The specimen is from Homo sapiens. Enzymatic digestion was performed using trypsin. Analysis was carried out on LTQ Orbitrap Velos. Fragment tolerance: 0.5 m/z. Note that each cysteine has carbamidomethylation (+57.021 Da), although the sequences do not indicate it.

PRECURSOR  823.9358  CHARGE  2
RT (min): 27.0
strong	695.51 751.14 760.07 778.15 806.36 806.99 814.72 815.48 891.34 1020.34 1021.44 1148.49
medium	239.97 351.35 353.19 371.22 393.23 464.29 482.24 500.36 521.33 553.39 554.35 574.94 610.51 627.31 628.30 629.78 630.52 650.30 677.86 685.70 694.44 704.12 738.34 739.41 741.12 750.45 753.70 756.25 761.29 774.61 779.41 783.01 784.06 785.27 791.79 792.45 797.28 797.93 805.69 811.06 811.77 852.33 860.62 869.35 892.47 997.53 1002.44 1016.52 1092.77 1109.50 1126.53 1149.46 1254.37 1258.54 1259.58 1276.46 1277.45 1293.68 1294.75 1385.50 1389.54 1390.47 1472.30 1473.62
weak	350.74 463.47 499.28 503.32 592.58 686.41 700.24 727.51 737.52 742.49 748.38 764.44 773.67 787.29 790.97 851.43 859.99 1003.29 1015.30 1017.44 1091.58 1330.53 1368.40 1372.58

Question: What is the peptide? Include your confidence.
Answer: KELQKELQEQMSR (prob. 0.99)

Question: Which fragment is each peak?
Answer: b2-H2O 239.97; b3-H2O 353.19; b3 371.22; y3 393.23; b4-NH3 482.24; b4 499.28; y4 521.33; y9++ 574.94; b5 627.31; b5 isotope 628.30; y10-H2O++ 629.78; y5 650.30; y11++ 695.51; b6-H2O 738.34; b6 756.25; y12++ 760.07; y6 778.15; prec-H2O++ 814.72; b7-H2O 851.43; b7-NH3 852.33; b7 869.35; y7 891.34; y7 isotope 892.47; b8 997.53; y8-H2O 1002.44; y8 1020.34; y8 isotope 1021.44; b9-NH3 1109.50; b9 1126.53; y9 1148.49; y9 isotope 1149.46; b10 1254.37; y10-H2O 1258.54; y10-NH3 1259.58; y10 1276.46; y10 isotope 1277.45; y11-NH3 1372.58; b11 1385.50; y11 1389.54; y11 isotope 1390.47

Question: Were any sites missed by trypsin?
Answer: The count is 2, after K1 and K5.

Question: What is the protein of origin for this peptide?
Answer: eIF5-mimic protein 2 (BZW1, Q7L1Q6), residues 255 to 267.